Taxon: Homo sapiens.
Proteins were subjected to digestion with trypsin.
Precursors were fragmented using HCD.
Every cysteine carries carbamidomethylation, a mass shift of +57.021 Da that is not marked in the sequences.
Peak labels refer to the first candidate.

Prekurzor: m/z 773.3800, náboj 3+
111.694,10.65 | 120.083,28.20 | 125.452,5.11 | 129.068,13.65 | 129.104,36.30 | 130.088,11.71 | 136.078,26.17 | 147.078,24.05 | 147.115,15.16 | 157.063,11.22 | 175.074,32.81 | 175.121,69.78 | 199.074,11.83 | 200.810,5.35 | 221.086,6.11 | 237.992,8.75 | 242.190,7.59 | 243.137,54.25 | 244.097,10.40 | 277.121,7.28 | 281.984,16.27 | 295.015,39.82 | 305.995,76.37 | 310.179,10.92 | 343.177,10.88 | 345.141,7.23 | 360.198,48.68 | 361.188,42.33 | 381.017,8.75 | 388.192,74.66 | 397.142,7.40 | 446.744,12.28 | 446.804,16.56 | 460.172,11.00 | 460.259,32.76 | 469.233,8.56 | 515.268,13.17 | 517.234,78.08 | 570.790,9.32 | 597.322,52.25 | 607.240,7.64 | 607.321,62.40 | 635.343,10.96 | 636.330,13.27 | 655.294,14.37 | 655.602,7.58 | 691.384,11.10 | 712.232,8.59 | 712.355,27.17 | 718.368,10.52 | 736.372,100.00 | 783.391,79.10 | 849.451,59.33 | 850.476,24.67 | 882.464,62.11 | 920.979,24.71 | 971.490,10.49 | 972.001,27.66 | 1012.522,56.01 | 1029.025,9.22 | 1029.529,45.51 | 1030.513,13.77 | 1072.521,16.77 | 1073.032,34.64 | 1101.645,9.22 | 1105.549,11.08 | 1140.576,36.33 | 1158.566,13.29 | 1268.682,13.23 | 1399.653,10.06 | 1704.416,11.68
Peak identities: y1 175.121 | y3 361.188 | y4 460.259 | y5 607.321 | y6 736.372 | y7 849.451 | y8 1012.522 | y9 1140.576 | y9(2+) 570.790 | y10 1268.682 | b18(2+) 1072.521 | y3-H2O 343.177 | y6-H2O 718.368 | b13-NH3(2+) 783.391 | F immonium 120.083 | Y immonium 136.078 | b18(2+) 13C 1073.032
Sequences that fit:
- LIGM[Oxidation]NCTLMKQYIEFVADR: 0.55
- LIGMNCTLM[Oxidation]KQYIEFVADR: 0.45
Protein match: Ribonucleoside-diphosphate reductase subunit M2 (RRM2, P31350)
Organism: Homo sapiens